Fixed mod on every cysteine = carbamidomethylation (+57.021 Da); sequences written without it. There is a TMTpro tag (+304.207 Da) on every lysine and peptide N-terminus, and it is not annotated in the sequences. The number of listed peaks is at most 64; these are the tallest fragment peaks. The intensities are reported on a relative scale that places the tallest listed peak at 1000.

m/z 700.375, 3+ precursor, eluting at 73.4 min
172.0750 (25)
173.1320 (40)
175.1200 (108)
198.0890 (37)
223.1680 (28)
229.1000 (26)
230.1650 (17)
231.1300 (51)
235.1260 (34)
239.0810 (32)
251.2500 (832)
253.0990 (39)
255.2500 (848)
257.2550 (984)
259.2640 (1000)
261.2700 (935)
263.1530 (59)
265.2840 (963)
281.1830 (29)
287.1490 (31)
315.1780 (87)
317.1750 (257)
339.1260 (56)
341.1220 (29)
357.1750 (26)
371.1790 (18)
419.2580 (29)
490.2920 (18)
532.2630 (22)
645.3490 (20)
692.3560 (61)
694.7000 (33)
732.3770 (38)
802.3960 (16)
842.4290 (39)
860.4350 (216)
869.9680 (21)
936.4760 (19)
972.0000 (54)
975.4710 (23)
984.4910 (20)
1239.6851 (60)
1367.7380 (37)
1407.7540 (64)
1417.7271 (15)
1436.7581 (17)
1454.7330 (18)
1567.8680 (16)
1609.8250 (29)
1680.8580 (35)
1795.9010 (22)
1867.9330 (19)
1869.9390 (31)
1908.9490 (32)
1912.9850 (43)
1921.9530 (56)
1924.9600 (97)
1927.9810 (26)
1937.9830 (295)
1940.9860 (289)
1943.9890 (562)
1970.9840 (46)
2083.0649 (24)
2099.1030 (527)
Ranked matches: {"NASDKDQSLGNWR": "90%"}
PTMs: only the fixed ones | Theoretical neutral mass: 2098.1053 Da | Bonds covered: 10 of 12 | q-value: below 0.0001 | Neutral mass: 2098.103 Da | Stretches of unproven order: S3-D4, G10-N11
Fragment matches:
2099.1030,p
860.4350,y7
175.1200,y1
1407.7540,y9
692.3560,b4
1239.6851,b6
842.4290,y7-H2O
732.3770,y6
1367.7380,b7
1680.8580,y12
694.7000,p-NH3^3
419.2580,b1
1609.8250,y11
975.4710,y8
532.2630,y4
869.9680,b11^2
645.3490,y5
490.2920,b2
1436.7581,b8-H2O
1567.8680,b9

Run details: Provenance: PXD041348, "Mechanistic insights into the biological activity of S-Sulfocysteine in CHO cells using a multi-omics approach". Material from Cricetulus griseus was analysed. The proteins underwent trypsin digestion. The spectra were recorded on timsTOF Pro.